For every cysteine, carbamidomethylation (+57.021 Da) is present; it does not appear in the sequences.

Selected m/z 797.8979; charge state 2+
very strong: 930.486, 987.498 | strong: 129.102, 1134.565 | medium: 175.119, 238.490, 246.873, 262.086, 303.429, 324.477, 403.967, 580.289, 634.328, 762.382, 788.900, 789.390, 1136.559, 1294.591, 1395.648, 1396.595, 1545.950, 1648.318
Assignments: 175.12 = y1+ | 634.33 = y6+ | 762.38 = y8+ | 930.49 = y10+ | 987.50 = y11+ | 1134.57 = y12+ | 1294.59 = y13+ | 1395.65 = y14+ | 788.90 = precursor-H2O++ | 789.39 = precursor-NH3++ | 262.09 = internal TC
Top hit: KATCFGPAGATGVMAR [99%]
Modifications: only the fixed ones | Formula: C67H111N21O20S2 | Error: +3.6 ppm | Intensity explained: 66% | Backbone bonds with an ion: 8 of 15 | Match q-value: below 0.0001 | Source protein: Probable cytosol aminopeptidase (pepA, A0ABN3ZFQ5) | Position in protein: 468-483 | Species: Bacillus atrophaeus | Measured neutral mass: 1593.781 Da | Order not shown by the fragments: K1-A2, P7-A8, G9-A10, T11-A15

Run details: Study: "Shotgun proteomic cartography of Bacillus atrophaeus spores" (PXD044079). Sample organism: Bacillus atrophaeus ATCC 9372. Sample details: strain: ATCC 9372; material: spores; extract: SDS-PAGE single band, trypsin digest. The digestion used trypsin. Instrument used: Q Exactive HF.